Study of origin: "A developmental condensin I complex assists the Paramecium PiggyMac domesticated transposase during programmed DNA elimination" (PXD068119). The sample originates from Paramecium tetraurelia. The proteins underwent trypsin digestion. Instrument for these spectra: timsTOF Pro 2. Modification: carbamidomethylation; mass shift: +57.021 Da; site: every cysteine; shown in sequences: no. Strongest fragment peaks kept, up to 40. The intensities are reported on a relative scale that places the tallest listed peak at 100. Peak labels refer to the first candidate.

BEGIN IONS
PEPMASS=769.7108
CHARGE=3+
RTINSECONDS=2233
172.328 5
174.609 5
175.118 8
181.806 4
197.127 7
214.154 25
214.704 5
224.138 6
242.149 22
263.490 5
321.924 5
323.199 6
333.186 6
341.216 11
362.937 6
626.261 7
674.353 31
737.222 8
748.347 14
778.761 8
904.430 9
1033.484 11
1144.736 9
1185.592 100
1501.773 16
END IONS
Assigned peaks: 175.118 (y1), 333.186 (y3), 674.353 (y6), 1185.592 (y11), 1033.484 (y19^2+), 242.149 (b2), 341.216 (b3), 224.138 (b2-18), 214.154 (a2)
Interpretation: QLVCFDGSSKPSNNVNQVSAR (0.90)
Mods: only the fixed ones
Mass error: +1.4 ppm
Explained intensity: 65%
Backbone bonds with an ion: 6 of 20
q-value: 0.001
Protein: PHD-type domain-containing protein (GSPATT00030236001, A0BM35)
Species: Paramecium tetraurelia